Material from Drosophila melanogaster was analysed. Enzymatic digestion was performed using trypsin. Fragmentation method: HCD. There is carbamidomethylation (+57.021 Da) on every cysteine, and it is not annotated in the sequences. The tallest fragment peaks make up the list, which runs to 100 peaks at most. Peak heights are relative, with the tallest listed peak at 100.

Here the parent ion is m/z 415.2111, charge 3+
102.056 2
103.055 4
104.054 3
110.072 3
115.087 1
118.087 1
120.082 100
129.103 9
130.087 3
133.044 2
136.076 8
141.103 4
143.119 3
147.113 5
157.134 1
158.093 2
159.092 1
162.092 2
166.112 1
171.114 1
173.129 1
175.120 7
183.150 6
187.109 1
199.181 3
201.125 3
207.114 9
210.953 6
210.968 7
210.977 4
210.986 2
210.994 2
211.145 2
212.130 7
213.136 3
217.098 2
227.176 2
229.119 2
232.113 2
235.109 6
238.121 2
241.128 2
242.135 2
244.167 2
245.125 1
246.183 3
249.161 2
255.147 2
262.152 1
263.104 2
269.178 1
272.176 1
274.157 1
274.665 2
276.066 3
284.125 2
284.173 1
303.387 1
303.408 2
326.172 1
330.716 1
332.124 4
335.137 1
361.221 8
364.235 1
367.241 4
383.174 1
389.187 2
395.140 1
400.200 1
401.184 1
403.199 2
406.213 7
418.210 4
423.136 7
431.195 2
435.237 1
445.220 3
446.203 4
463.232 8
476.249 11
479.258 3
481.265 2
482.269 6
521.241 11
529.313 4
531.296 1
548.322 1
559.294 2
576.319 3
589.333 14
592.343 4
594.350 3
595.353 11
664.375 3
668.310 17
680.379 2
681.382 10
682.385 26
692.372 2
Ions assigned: 147.11 y1 | 246.18 y2 | 521.24 y4 | 668.31 y5 | 406.21 b3 | 463.23 b4 | 576.32 b5 | 129.10 y1-H2O | 130.09 y1-NH3 | 274.16 b2-H2O | 389.19 b3-NH3 | 445.22 b4-H2O | 446.20 b4-NH3 | 559.29 b5-NH3 | 435.24 a4 | 548.32 a5 | 335.14 int(YNG) | 423.14 int(FDC) | 120.08 immonium F | 133.04 immonium C(cam) | 136.08 immonium Y
Proposed peptides:
1. KYNGIFDCVK	high, 99%
Chemical formula: C56H86N14O16S; Calculated monoisotopic mass: 1242.6067 Da; Error: +3.8 ppm; Explained intensity: 42%; Bonds covered: 6 of 9; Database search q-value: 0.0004; Species: Drosophila melanogaster; Measured neutral mass: 1242.611 Da; Residues the ladder does not order: K1-N3, D7-C8